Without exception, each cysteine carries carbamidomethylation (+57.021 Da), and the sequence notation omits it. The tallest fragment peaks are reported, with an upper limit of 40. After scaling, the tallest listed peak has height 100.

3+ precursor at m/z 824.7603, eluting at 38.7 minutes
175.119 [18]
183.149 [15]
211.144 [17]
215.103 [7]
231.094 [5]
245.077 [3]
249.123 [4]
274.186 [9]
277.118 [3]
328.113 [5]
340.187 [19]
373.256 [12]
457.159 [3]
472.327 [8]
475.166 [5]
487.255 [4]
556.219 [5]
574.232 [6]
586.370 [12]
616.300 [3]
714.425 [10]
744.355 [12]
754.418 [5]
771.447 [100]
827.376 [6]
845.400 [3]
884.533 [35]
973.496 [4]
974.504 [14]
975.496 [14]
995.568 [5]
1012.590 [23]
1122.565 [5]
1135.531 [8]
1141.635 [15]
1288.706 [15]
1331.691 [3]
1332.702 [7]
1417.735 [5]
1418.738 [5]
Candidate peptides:
- VDETEVATPLEFEQLGQNVVVR (0.99)
PTMs: none
Molecular formula: C108H174N28O38
Calculated mass: 2471.2544 Da
Error: +1.9 ppm
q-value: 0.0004
Protein's organism: Leishmania mexicana
What each peak is: 771.447 is y7 | 884.533 is y8 | 1012.590 is y9 | 340.187 is internal PLE | 175.119 is y1 | 211.144 is internal PL | 183.149 is internal PL-CO | 1141.635 is y10 | 1288.706 is y11 | 373.256 is y3 | 586.370 is y5 | 744.355 is internal PLEFEQ | 714.425 is y6 | 274.186 is y2 | 472.327 is y4 | 215.103 is b2 | 574.232 is b5 | 827.376 is b8-H2O | 475.166 is internal DETE | 1418.738 is y12 13C | 754.418 is y7-NH3 | 995.568 is y9-NH3 | 1417.735 is y12 | 556.219 is b5-H2O | 487.255 is internal PLEF | 249.123 is internal EF-CO | 245.077 is internal DE | 845.400 is b8 | 616.300 is internal PLEFE | 277.118 is internal EF

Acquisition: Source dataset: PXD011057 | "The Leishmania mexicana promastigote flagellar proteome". The origin of the sample is Leishmania mexicana MHOM/GT/2001/U1103. Sample conditions: run type: fraction series; time: promastigote stage; material: deflagellated cell bodies; extract: detergent-soluble (1% octylglucoside supernatant); fraction: gel slice 3. Digestion was done with trypsin. Instrument = Q Exactive.